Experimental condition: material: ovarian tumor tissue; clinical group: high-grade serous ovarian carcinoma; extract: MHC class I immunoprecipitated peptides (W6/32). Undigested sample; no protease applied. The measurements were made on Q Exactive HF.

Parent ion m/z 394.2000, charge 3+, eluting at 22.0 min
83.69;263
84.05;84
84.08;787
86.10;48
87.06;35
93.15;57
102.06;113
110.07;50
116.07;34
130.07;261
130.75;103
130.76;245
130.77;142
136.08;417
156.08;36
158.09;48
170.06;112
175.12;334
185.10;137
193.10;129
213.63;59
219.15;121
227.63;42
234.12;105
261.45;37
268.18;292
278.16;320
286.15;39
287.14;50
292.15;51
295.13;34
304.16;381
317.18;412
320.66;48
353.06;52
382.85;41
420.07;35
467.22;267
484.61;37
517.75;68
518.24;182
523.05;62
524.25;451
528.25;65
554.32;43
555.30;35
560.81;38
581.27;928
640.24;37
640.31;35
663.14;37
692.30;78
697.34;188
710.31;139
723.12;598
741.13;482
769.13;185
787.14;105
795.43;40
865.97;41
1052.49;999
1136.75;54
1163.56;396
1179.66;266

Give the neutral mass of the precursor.
The neutral mass is 1179.578 Da, from (m/z − 1.00728) × 3.

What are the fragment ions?
E-H2O immonium	84.05
K-NH3 immonium	84.08
E immonium	102.06
Y immonium	136.08
y1-NH3	158.09
y1	175.12
b3-NH3 2+	227.63
y3 2+	234.12
b2-NH3	268.18
y2-H2O	286.15
y2-NH3	287.14
b4-NH3 2+	292.15
y2	304.16
b5-NH3 2+	320.66
y3	467.22
y8-H2O 2+	517.75
y4	524.25
y5	581.27
b5-NH3	640.31
y6-H2O	692.30
b6-NH3	697.34
y6	710.31
y8	1052.49

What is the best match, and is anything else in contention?
KRWEGGYER (0.99)

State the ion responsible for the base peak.
Ion y8 is the peak at m/z 1052.49: the last 8 residues (RWEGGYER), charge 1+.

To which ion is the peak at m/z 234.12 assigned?
The peak at m/z 234.12 is y3 2+: the last 3 residues (YER), charge 2+.

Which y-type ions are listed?
y1, y2, y3, y4, y5, y6 and y8.

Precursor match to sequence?
The error is -0.3 ppm, given a calculated m/z of 394.2001.